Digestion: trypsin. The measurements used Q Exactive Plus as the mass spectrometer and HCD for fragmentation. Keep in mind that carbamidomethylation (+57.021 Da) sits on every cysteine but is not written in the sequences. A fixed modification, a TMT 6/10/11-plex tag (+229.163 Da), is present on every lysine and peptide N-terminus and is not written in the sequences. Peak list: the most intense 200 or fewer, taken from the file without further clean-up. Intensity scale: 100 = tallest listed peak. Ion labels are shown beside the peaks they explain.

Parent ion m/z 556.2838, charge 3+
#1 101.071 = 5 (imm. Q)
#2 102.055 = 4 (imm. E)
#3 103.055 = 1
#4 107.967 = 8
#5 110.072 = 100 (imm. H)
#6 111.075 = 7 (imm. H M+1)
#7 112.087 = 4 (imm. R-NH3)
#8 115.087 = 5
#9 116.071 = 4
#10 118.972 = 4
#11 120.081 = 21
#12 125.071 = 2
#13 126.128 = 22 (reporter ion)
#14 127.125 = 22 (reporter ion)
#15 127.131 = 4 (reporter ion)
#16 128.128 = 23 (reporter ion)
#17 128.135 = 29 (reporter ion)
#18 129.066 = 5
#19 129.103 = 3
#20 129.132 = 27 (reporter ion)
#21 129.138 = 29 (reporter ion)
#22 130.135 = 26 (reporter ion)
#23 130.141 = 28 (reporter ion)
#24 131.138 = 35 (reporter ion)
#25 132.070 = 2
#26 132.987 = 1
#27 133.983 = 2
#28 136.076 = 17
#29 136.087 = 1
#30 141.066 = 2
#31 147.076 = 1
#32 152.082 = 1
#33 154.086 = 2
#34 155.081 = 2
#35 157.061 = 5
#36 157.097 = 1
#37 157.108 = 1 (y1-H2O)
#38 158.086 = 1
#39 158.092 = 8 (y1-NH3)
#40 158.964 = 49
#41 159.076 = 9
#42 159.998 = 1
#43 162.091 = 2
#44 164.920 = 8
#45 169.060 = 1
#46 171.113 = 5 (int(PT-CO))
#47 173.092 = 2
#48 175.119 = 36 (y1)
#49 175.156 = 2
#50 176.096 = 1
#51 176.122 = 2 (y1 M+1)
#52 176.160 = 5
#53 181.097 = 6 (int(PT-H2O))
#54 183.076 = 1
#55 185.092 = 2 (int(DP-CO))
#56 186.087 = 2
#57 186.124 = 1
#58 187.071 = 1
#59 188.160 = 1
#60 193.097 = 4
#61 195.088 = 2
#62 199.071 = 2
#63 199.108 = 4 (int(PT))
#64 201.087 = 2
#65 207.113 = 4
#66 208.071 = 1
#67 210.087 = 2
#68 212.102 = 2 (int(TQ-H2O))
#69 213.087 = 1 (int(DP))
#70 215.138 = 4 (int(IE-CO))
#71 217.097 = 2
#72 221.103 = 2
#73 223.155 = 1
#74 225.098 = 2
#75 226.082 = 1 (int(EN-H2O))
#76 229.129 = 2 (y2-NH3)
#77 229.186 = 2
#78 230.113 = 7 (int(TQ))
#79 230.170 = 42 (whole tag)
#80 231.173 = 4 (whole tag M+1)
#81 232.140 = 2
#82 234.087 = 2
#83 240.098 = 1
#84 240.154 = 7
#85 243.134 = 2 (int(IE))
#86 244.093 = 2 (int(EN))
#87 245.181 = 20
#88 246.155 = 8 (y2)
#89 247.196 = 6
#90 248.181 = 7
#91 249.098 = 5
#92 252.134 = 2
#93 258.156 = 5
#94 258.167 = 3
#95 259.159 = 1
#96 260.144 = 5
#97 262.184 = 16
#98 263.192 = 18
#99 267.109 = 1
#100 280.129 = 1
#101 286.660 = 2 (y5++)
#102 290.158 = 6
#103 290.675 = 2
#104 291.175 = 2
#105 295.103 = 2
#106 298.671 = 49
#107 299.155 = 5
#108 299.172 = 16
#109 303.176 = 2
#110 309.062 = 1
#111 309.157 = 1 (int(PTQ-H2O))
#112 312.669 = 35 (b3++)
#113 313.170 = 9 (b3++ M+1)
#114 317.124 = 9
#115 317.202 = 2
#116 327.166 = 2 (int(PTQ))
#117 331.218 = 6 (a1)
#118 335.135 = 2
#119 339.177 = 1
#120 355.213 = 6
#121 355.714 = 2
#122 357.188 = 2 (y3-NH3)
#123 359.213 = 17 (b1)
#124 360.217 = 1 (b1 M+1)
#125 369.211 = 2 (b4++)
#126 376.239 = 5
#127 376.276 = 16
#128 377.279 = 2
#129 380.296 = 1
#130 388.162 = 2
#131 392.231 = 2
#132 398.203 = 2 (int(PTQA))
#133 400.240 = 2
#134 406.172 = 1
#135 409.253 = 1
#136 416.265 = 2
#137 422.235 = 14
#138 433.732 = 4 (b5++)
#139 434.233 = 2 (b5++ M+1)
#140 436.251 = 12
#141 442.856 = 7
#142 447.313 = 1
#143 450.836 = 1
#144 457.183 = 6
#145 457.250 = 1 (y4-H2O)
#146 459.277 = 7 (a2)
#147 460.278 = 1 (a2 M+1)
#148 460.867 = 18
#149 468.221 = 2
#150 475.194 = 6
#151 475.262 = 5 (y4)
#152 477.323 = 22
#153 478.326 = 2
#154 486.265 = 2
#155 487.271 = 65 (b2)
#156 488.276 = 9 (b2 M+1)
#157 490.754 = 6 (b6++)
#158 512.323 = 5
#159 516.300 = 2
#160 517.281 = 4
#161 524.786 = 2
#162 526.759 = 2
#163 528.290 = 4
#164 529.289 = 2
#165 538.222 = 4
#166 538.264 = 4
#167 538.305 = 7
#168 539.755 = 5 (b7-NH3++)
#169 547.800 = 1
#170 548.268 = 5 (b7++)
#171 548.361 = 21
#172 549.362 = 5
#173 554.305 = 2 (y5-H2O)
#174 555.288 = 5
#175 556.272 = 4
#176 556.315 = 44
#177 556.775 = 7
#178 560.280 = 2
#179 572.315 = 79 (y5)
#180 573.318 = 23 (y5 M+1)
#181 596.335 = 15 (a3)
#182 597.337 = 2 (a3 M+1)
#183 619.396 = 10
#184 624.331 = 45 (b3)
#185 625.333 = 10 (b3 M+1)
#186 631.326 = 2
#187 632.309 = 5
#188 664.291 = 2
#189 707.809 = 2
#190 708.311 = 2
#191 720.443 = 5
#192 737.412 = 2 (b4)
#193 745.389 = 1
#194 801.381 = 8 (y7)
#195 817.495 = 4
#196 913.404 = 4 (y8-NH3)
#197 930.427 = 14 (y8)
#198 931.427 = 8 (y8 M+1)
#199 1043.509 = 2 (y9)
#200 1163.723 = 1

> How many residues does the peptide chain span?
The peptide is 12 residues long.

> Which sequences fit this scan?
EQHIENDPTQAR 0.99

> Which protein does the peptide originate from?
Cilia- and flagella-associated protein 97 (Cfap97, Q6ZPR1), residues 102 to 113.

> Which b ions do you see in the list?
b1, b2, b3, b4, b5, b6 and b7.

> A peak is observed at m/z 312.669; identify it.
The ion observed at m/z 312.669 is b3++. It represents the first 3 residues (EQH), charge 2+.

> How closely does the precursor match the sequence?
Calculated m/z: 556.2831; error: +1.3 ppm.